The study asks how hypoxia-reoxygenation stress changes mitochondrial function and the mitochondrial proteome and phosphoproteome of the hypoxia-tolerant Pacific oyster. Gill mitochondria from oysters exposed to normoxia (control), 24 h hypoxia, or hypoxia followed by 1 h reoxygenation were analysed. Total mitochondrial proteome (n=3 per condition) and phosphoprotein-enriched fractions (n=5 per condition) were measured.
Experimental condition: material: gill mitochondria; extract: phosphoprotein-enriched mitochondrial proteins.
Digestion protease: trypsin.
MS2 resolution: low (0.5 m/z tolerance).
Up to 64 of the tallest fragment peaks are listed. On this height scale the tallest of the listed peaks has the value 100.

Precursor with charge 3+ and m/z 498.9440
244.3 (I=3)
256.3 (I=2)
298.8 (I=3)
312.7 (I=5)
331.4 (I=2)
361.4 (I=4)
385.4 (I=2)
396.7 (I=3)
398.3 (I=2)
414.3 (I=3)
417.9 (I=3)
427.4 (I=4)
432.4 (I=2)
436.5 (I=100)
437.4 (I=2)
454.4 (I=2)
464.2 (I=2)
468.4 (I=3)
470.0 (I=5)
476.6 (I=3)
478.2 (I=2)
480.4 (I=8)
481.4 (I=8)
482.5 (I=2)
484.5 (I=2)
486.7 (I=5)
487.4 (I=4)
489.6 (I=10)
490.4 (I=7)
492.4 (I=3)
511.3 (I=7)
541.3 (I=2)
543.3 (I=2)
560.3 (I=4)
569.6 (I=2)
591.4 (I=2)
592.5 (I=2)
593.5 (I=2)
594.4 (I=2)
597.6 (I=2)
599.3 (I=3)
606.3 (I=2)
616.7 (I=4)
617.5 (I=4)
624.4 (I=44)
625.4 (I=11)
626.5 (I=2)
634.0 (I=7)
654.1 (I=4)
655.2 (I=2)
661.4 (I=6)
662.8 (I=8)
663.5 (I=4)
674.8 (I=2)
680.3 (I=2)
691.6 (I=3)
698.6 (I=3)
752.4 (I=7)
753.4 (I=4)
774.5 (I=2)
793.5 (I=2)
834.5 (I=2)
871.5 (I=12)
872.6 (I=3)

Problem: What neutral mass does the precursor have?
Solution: 1493.810 Da; that is (m/z − 1.00728) times 3.

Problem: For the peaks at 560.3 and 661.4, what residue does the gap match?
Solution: A residue mass of 101.0, that of threonine (T), matches the observed gap of 101.1.

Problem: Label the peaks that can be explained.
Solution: b7²⁺ = 312.7, y4 = 432.4, y8²⁺ = 436.5, b6 = 511.3, y5 = 560.3, b7 = 624.4, y6 = 661.4, y13²⁺ = 662.8, y14²⁺ = 698.6, b9 = 834.5, y8 = 871.5, y8+i = 872.6

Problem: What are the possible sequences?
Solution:
1) VAGGEPLPITQGEVK	very strong

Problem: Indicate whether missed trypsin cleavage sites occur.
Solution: Missed cleavages: none.

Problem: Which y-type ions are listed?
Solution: y4, y5, y6, y8, y13 and y14.

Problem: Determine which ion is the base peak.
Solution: At m/z 436.5 the ion is y8²⁺, which denotes the last 8 residues (PITQGEVK), charge 2+.